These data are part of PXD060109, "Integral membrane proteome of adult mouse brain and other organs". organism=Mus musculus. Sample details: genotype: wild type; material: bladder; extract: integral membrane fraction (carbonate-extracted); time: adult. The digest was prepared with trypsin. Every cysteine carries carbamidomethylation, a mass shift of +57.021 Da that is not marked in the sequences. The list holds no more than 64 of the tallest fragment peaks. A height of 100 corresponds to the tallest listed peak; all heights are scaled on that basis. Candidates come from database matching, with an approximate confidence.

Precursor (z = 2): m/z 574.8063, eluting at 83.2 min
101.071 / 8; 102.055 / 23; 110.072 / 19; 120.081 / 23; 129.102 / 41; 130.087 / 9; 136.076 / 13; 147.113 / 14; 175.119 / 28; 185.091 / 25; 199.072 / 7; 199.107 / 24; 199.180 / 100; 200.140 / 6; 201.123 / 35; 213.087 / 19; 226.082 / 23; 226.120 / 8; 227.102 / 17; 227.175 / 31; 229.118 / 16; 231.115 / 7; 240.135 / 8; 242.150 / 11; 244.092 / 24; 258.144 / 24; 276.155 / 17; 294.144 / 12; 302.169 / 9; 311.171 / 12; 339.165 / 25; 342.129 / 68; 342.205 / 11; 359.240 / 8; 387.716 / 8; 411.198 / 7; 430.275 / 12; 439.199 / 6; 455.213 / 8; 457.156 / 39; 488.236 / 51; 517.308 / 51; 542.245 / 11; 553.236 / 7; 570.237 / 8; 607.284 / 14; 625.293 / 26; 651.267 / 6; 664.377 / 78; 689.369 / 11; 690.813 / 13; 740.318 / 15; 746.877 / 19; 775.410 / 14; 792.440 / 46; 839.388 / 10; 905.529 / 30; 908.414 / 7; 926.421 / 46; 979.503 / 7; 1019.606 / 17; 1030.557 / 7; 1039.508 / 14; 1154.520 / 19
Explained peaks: [(101.071, "imm Q"), (102.055, "a_1"), (120.081, "imm F"), (175.119, "y_1"), (226.082, "b_2-H2O"), (244.092, "b_2"), (339.165, "b_3-H2O"), (359.240, "y_3"), (387.716, "y_7-H2O++"), (430.275, "y_4"), (517.308, "y_5"), (664.377, "y_6"), (775.410, "y_7-NH3"), (792.440, "y_7"), (905.529, "y_8")]
Possible identities:
1. ENLQFSAALR (0.99)
Mods: none; Molecular formula: C50H81N15O16; Monoisotopic mass: 1147.5986 Da; Error: -0.5 ppm; Protein: Broad substrate specificity ATP-binding cassette transporter ABCG2 (Abcg2, Q7TMS5); Measured neutral mass: 1147.598 Da; Order not shown by the fragments: E1-N2, A8-L9
Probable second peptide in the scan: LLDPEDISVDHPDEK [z=3] - y_1 147.113, b_2 227.175, y_2 276.155, y_4 488.236, y_5 625.293, y_6 740.318, y_7 839.388, y_8 926.421, y_9 1039.508